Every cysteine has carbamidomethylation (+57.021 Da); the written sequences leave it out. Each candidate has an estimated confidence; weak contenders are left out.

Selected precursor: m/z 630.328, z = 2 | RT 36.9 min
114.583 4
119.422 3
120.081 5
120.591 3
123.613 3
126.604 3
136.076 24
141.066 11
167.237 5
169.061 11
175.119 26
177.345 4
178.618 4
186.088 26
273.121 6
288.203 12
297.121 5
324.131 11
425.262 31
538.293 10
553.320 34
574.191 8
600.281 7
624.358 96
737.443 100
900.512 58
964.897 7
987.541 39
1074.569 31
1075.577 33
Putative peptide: ANSSYLAQHIR
Est. probability: 0.99
Lower-ranked matches: n/a
PTMs: none
Chemical formula: C54H86N18O17
Theoretical neutral mass: 1258.6418 Da
Intensity explained: 85%
Bond coverage: 9 of 10
From protein: Zinc finger protein 384 (ZNF384, Q8TF68)
Protein positions: 266-276
Order taken from the database: A1-N2
Annotation: 136.076 [imm Y], 169.061 [b2-NH3], 175.119 [y1], 186.088 [b2], 273.121 [b3], 288.203 [y2], 425.262 [y3], 553.320 [y4], 624.358 [y5], 737.443 [y6], 900.512 [y7], 987.541 [y8], 1074.569 [y9], 1075.577 [y9 isotope]

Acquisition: Biological source: Homo sapiens. Fragmented by HCD.